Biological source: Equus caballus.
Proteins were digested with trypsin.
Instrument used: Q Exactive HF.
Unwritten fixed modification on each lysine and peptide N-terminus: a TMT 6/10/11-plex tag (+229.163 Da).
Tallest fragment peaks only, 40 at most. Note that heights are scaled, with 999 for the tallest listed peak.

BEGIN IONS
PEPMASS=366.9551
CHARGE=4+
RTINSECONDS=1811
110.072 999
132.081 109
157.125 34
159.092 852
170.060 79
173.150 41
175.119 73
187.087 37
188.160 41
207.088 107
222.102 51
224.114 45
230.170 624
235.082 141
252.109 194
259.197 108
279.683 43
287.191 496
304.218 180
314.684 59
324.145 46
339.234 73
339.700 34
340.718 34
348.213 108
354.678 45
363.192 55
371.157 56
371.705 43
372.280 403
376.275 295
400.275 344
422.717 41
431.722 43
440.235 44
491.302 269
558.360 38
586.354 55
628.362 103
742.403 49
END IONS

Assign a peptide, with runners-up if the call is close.
1. GIWHNHDK (0.99)

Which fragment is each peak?
110.072  imm(H)
159.092  imm(W)
224.114  HN-CO internal
230.170  intact tag
252.109  HN internal
259.197  a1
287.191  b1
314.684  y3++
324.145  WH internal
363.192  y4-NH3++
371.705  y4++
372.280  a2
376.275  y1
400.275  b2
431.722  y5-NH3++
440.235  y5++
491.302  y2
558.360  a3
586.354  b3
628.362  y3
742.403  y4

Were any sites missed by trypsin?
No, none.